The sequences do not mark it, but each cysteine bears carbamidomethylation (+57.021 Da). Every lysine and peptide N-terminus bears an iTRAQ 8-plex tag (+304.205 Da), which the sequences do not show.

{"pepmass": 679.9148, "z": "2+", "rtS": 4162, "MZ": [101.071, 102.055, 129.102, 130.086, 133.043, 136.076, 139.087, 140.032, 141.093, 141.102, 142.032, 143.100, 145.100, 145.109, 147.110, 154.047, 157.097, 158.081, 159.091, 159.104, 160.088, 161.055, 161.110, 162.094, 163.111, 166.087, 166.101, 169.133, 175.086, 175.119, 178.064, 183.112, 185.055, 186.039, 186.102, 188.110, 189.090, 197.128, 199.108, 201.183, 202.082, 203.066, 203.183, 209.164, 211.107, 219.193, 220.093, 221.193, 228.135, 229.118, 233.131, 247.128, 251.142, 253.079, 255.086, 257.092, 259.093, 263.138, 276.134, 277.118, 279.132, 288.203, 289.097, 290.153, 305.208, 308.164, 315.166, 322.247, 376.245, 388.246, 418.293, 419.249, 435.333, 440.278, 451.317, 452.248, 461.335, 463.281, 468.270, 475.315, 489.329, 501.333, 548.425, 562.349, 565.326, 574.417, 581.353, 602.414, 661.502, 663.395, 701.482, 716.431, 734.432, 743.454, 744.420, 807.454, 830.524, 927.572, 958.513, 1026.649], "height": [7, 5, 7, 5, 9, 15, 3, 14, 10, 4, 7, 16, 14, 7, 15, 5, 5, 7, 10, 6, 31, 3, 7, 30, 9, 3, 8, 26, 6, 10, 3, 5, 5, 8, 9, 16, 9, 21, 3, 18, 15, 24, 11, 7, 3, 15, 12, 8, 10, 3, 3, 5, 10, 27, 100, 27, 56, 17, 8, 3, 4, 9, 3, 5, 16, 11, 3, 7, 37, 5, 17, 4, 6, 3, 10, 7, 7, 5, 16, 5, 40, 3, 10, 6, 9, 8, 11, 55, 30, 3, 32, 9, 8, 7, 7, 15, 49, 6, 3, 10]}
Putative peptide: ALLVEPVINS [0.99]
Theoretical neutral mass: 1357.8124 Da
Backbone bonds with an ion: 8 of 9
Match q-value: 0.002
Species: Homo sapiens
Precursor neutral mass: 1357.815 Da
Peptide ends: one end was not made by the enzyme
Stretches of unproven order: N9-S10
Assigned peaks: [(102.055, "imm. E"), (202.082, "y2-H2O"), (203.066, "y2-NH3"), (220.093, "y2"), (305.208, "cleaved tag"), (315.166, "y3-H2O"), (376.245, "b1"), (461.335, "a2"), (489.329, "b2"), (574.417, "a3"), (602.414, "b3"), (701.482, "b4"), (830.524, "b5"), (927.572, "b6"), (1026.649, "b7")]

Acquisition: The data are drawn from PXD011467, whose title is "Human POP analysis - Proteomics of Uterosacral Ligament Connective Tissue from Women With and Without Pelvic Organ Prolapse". Source organism: Homo sapiens. The sample: material: uterosacral ligament connective tissue. Protein cleavage by trypsin. The mass spectrometer was Q Exactive.